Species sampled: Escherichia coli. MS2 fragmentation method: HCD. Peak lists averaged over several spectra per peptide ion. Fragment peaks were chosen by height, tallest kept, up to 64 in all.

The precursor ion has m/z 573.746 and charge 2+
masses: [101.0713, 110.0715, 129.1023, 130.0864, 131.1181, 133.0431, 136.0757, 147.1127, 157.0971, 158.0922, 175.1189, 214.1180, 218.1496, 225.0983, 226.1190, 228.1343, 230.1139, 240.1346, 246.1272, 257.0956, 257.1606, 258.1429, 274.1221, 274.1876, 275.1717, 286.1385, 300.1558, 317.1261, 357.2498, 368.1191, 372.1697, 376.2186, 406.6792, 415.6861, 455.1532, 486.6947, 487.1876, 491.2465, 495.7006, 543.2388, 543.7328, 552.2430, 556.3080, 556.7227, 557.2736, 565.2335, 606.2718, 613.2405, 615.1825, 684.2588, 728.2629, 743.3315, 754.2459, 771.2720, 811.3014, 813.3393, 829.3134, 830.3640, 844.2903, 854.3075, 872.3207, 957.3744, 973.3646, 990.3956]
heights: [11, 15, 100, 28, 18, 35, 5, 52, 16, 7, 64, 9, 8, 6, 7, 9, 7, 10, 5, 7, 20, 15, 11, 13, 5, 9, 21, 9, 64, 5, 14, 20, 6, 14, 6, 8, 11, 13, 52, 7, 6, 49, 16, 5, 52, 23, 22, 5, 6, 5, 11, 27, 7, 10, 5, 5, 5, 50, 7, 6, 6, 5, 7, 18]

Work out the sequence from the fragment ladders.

The precursor has m/z 573.746 and charge 2+, which gives a neutral mass of 1145.477 Da.

The y ions, taken from the C-terminus, build up from water plus a proton (19.018):
y1 147.1127: +128.0949 = K
y2 275.1717: +128.0590 = Q
y3 376.2186: +101.0469 = T
y4 491.2465: +115.0279 = D
y5 606.2718: +115.0253 = D
y6 743.3315: +137.0597 = H
y7 830.3640: +87.0325 = S
y(n) 990.3956: +160.0316 = a gap that could be C + G
Whole peptide (MH+) minus the last y ion: 156.09 = a gap that could be R, or G + V

The b series goes from the N-terminus, and its starting value is a proton (1.007):
b(n) 157.0971: +156.0898 = a gap that could be R, or G + V
b(n) 317.1261: +160.0290 = a gap that could be C + G
b(n) 771.2720: +454.1459 = residues left unassigned
b(n) 872.3207: +101.0487 = T
Delta mass, final b ion to full peptide (MH+ minus water): 256.15 = a gap that could be K + Q

Reading, N- to C-terminus: {156.0898}{160.0290}SHDDTQK (unresolved stretches are given as masses).

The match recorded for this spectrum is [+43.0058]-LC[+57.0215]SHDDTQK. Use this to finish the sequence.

The gap of 156.0898 is [+43.0058]-L, calculated 156.090.
The gap of 160.0290 is C[+57.0215], calculated 160.031.
The whole peptide comes to 1145.477 Da, against 1145.477 measured.

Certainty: 0.99
Peak identities: 101.0713 [imm(Q)] | 110.0715 [imm(H)] | 129.1023 [a1] | 130.0864 [y1-NH3] | 133.0431 [imm(C(cam))] | 147.1127 [y1] | 157.0971 [b1] | 225.0983 [int SH] | 230.1139 [int TQ] | 246.1272 [y4²⁺] | 257.1606 [y2-H2O] | 258.1429 [y2-NH3] | 275.1717 [y2] | 317.1261 [b2] | 368.1191 [int HDD] | 372.1697 [y6²⁺] | 376.2186 [y3] | 406.6792 [y7-H2O²⁺] | 415.6861 [y7²⁺] | 455.1532 [int SHDD] | 486.6947 [y8-H2O²⁺] | 487.1876 [y8-NH3²⁺] | 491.2465 [y4] | 495.7006 [y8²⁺] | 565.2335 [precursor-NH3²⁺] | 606.2718 [y5] | 743.3315 [y6] | 771.2720 [b6] | 813.3393 [y7-NH3] | 830.3640 [y7] | 854.3075 [b7-H2O] | 872.3207 [b7] | 973.3646 [y8-NH3] | 990.3956 [y8]